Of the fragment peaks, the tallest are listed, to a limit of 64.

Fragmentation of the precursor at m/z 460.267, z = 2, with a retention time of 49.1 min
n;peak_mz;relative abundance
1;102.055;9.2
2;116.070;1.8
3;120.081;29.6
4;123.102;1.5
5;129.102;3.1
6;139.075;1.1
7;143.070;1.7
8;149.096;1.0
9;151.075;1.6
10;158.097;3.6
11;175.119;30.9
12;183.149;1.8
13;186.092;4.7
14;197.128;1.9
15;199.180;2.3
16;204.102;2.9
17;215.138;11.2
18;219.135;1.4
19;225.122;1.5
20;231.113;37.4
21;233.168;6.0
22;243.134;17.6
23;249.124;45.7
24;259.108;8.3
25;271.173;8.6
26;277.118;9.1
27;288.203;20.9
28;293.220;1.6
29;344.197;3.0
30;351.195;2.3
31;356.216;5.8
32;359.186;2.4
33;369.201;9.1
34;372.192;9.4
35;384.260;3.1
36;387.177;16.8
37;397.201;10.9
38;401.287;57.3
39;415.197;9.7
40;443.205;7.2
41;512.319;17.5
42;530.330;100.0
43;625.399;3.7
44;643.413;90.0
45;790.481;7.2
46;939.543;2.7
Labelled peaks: 102.055 a1, 120.081 immonium F, 175.119 y1, 215.138 int(LE-CO), 225.122 int(LE-H2O), 243.134 int(LE), 249.124 a2, 259.108 b2-H2O, 271.173 y2-NH3, 277.118 b2, 288.203 y2, 356.216 int(LEL), 372.192 b3-H2O, 384.260 y3-NH3, 401.287 y3, 512.319 y4-H2O, 530.330 y4, 625.399 y5-H2O, 643.413 y5, 790.481 y6
Top hit: EFLELIR
Assignment confidence: strong
PTMs: none | Elemental formula: C43H70N10O12 | Calculated monoisotopic mass: 918.5175 Da | Bonds covered: 6 of 6 | Neutral mass: 918.519 Da | Stretches of unproven order: none

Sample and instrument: Digestion protease: trypsin.